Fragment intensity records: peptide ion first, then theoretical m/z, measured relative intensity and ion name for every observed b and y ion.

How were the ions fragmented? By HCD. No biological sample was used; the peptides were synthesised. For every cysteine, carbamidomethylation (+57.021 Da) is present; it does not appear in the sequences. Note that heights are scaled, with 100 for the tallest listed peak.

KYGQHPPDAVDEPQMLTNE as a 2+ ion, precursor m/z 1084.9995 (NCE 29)
262.103 31 y2
363.151 24 y3
614.305 92 b5
669.310 21 b12++
717.836 16 b13++
781.865 93 b14++
832.387 35 y7
847.386 98 b15++
903.928 100 b16++
923.437 20 b8
954.451 46 b17++
994.474 13 b9
1011.473 15 b18++
1208.569 44 b11
1337.612 39 b12

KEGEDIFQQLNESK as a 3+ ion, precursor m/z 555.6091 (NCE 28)
147.113 3 y1
234.145 11 y2
239.119 1 y4++
258.145 1 b2
280.122 1 b5++
295.661 1 y5++
315.166 1 b3
336.664 1 b6++
359.690 2 y6++
363.187 4 y3
410.198 5 b7++
423.719 5 y7++
444.209 4 b4
474.227 5 b8++
477.230 26 y4
497.254 6 y8++
538.256 5 b9++
559.236 27 b5
590.314 36 y5
594.798 1 b10++
651.820 1 b11++
672.320 100 b6
704.341 1 y12++
716.341 2 b12++
718.373 41 y6
819.388 30 b7
846.432 26 y7
947.447 8 b8
993.500 6 y8
1075.505 5 b9
1188.589 1 b10

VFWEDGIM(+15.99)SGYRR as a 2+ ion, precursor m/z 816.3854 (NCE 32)
175.119 23 y1
247.144 13 b2
478.243 100 y8++
535.756 10 y9++
562.266 9 b4
677.293 11 b5
693.317 10 y11++

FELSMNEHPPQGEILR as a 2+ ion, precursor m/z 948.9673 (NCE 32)
175.119 6 y1
277.118 12 b2
288.203 2 y2
390.202 3 b3
401.287 3 y3
455.261 6 y8++
477.234 2 b4
523.791 4 y9++
530.330 1 y4
543.240 1 b9++
587.351 3 y5
645.333 3 y11++
684.306 1 b12++
710.854 3 y12++
715.410 1 y6
722.318 2 b6
748.827 1 b13++
754.370 6 y13++
810.912 9 y14++
812.462 12 y7
851.360 5 b7
909.515 100 y8
988.419 19 b8
1046.574 14 y9
1085.472 2 b9
1175.617 4 y10
1289.660 7 y11
1310.583 1 b11
1420.700 3 y12
1496.647 1 b13
1507.732 3 y13
1609.732 1 b14
1620.816 1 y14
1722.816 1 b15

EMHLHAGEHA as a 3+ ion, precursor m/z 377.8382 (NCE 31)
227.114 100 y2
242.611 6 y5++
311.141 37 y6++
356.156 8 y3
360.168 6 b6++
367.683 13 y7++
388.679 5 b7++
398.149 12 b3
413.178 70 y4
436.212 26 y8++
484.215 78 y5
621.274 45 y6
734.358 14 y7
776.351 8 b7

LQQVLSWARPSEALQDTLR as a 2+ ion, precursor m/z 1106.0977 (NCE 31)
175.119 42 y1
242.150 16 b2
288.203 6 y2
370.208 23 b3
389.251 100 y3
469.277 14 b4
504.278 7 y4
582.361 4 b5
632.336 3 y5
678.865 4 y12++
733.891 3 b13++
771.905 3 y13++
815.421 3 y14++
816.457 22 y7
854.462 2 b15++
921.497 3 y16++
985.526 2 y17++
1032.532 3 y9
1082.611 23 b9
1129.585 46 y10
1285.686 2 y11
1395.738 13 b12
1466.775 4 b13
1707.918 3 b15
1822.945 46 b16
1923.992 3 b17

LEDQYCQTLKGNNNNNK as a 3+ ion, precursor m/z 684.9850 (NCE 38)
147.113 49 y1
243.134 99 b2
261.156 57 y2
358.161 32 b3
375.199 29 y3
451.726 11 y8++
489.242 15 y4
603.284 32 y5
702.836 13 y12++
717.327 19 y6
774.349 100 y7
902.444 58 y8
1015.528 24 y9
1116.576 27 y10
1244.634 10 y11
1404.665 17 y12

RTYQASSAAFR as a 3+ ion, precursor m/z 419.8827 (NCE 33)
175.119 100 y1
197.116 5 y3++
258.156 21 b2
275.143 12 b4++
322.187 24 y2
393.224 89 y3
421.219 99 b3
464.262 62 y4
549.278 89 b4
551.294 85 y5
620.315 49 b5
638.326 64 y6
707.347 8 b6
709.363 23 y7

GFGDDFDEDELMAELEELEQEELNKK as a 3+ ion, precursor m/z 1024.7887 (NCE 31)
147.113 40 y1
205.097 100 b2
262.119 36 b3
275.208 19 y2
377.146 40 b4
389.251 59 y3
492.173 38 b5
502.335 37 y4
565.806 12 y9++
631.377 33 y5
694.849 13 y11++
751.391 25 y12++
754.268 14 b7
760.420 33 y6
815.912 13 y13++
851.431 25 y14++
888.479 55 y7
916.951 25 y15++
973.493 47 y16++
1017.521 58 y8
1038.014 20 y17++
1095.528 22 y18++
1130.605 44 y9
1160.049 26 y19++
1217.562 35 y20++
1259.648 42 y10
1388.690 45 y11
1501.774 38 y12
1701.854 27 y14

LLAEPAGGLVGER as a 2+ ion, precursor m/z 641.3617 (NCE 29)
175.119 2 y1
227.175 32 b2
298.213 20 b3
304.162 1 y2
361.183 5 y3
379.711 1 y8++
427.255 8 b4
428.238 31 y9++
460.251 4 y4
492.759 1 y10++
524.308 1 b5
528.278 1 y11++
573.336 1 y5
584.820 1 y12++
595.345 1 b6
630.357 3 y6
652.366 1 b7
687.378 9 y7
758.416 7 y8
822.472 1 b9
855.468 100 y9
984.511 11 y10
1055.548 29 y11
1168.632 1 y12

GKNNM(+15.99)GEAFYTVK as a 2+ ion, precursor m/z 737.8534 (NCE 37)
147.113 100 y1
186.124 63 b2
246.181 54 y2
300.167 20 b3
347.229 54 y3
414.210 7 b4
483.211 7 b9++
510.292 39 y4
531.252 4 y9++
561.245 5 b5
657.361 26 y5
728.398 25 y6
747.309 7 b7
818.346 14 b8
857.440 8 y7
914.462 34 y8
965.415 15 b9
1061.497 6 y9
1128.478 5 b10
1175.540 5 y10
1229.526 3 b11
1289.583 3 y11

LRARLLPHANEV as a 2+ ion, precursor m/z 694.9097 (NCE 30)
270.192 9 b2
479.309 39 b8++
514.827 37 b9++
569.268 11 y5
571.849 31 b10++
636.370 100 b11++
666.321 53 y6
723.499 27 b6
1119.627 22 y10

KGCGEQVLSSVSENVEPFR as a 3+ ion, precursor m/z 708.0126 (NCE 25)
175.119 8 y1
186.124 4 b2
210.124 2 y3++
330.642 3 b6++
380.176 11 b7++
381.201 2 y6++
419.240 58 y3
436.718 30 b8++
480.234 13 b9++
489.238 2 y8++
523.750 3 b10++
532.218 3 b5
538.772 3 y9++
548.283 56 y4
573.285 2 b11++
616.801 9 b12++
647.351 22 y5
660.277 16 b6
738.343 8 b14++
759.345 55 b7
761.394 38 y6
787.878 23 b15++
852.399 3 b16++
872.429 31 b8
890.437 27 y7
959.461 19 b9
977.469 100 y8
1046.494 22 b10
1076.537 10 y9
1145.562 19 b11
1163.569 7 y10
1232.594 5 b12
1250.601 23 y11
1361.637 3 b13
1475.679 3 b14

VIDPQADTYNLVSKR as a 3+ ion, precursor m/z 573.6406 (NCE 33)
175.119 11 y1
195.627 1 y3++
213.160 25 b2
245.161 1 y4++
301.703 1 y5++
303.214 3 y2
328.187 14 b3
358.724 2 y6++
390.246 22 y3
425.239 1 b4
440.256 2 y7++
489.314 18 y4
490.780 5 y8++
548.293 5 y9++
553.298 1 b5
583.812 13 y10++
602.398 9 y5
624.335 1 b6
647.841 12 y11++
696.367 100 y12++
716.441 15 y6
739.362 1 b7
753.881 33 y13++
810.423 3 y14++
840.410 1 b8
879.505 11 y7
980.552 16 y8
1003.473 1 b9
1095.579 22 y9
1117.516 1 b10
1166.616 30 y10
1294.675 6 y11
1391.728 1 y12